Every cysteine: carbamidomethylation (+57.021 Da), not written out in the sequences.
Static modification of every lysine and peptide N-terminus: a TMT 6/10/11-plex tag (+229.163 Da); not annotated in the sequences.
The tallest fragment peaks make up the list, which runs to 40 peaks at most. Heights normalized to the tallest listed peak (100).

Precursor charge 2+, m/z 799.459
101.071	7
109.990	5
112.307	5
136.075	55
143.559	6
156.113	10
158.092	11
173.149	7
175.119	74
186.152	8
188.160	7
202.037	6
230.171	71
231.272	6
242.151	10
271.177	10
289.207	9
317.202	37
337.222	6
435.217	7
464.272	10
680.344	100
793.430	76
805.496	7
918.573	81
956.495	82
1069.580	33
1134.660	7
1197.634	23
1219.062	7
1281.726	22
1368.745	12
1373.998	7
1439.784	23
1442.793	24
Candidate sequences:
- SFTDLYIQIIR, probability 0.99
Mods: only the fixed ones
Calculated monoisotopic mass: 1596.9078 Da
Explained intensity: 83%
Backbone bonds with an ion: 8 of 10
Protein match: Atypical kinase COQ8A, mitochondrial (COQ8A, Q8NI60)
Location: 517-527
Protein's organism: Homo sapiens
Measured neutral mass: 1596.903 Da
Labelled peaks:
b(4): 680.344
b(6): 956.495
y(7): 918.573
b(5): 793.430
y(1): 175.119
cleaved tag: 230.171
immonium Y: 136.075
b(1): 317.202
b(7): 1069.580
b(8): 1197.634
y(10): 1281.726
y(1)-NH3: 158.092
y(2)-NH3: 271.177
int. IQ: 242.151
b(2): 464.272
a(1): 289.207
y(9): 1134.660
y(6): 805.496
immonium Q: 101.071

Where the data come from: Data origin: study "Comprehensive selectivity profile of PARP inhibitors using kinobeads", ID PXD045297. Taxon: Homo sapiens. Experimental condition: material: lysate mix of HEK293, K-562, HepG2 cells and placenta; method: kinobeads pull-down, TMT labelled. Digestion protease: trypsin.